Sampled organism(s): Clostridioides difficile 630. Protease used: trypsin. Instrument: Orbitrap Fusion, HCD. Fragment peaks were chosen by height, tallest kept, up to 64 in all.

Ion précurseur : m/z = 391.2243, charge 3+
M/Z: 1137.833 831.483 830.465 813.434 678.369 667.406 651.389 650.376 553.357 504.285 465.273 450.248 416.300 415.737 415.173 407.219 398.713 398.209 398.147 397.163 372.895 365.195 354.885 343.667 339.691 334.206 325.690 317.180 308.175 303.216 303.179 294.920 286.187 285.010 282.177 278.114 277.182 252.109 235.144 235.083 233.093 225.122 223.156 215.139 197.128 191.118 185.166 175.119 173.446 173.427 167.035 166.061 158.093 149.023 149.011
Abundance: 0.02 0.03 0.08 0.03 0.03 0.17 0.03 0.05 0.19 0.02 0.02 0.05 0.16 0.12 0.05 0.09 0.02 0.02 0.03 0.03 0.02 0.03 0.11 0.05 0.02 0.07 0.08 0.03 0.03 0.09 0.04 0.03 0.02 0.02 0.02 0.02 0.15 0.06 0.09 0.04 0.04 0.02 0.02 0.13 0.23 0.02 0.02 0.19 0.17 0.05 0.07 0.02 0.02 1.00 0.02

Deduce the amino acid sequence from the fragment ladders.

A neutral mass of 1170.651 Da follows from the precursor at m/z 391.2243 with charge 3+.

From the C-terminus, the y series, with water plus one proton (19.018) as its origin:
y1 175.119: +156.101 = R
y2 303.216: +128.097 = K
y3 416.300: +113.084 = L/I
y4 553.357: +137.057 = H
y5 667.406: +114.049 = N
y6 830.465: +163.059 = Y
Whole peptide (MH+) minus the last y ion: 341.19 = an open gap

Sequence with mass gaps: [341.19]YNHLKR. I and L are not distinguished.

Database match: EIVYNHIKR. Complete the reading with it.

EIV accounts for the 341.19 gap (calc. 341.195).
Whole peptide: calculated 1170.651 Da, measured 1170.651.

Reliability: confident, 99%
Matched peaks: 175.119 [y1], 553.357 [y4], 667.406 [y5], 416.300 [y3], 277.182 [y4(2+)], 215.139 [a2], 415.737 [y6(2+)], 407.219 [y6-17(2+)], 303.216 [y2], 325.690 [y5-17(2+)], 830.465 [y6], 334.206 [y5(2+)], 650.376 [y5-17], 415.173 [internal YNH], 365.195 [internal NHI], 813.434 [y6-17], 158.093 [y1-17], 225.122 [b2-18], 465.273 [y7(2+)], 286.187 [y2-17]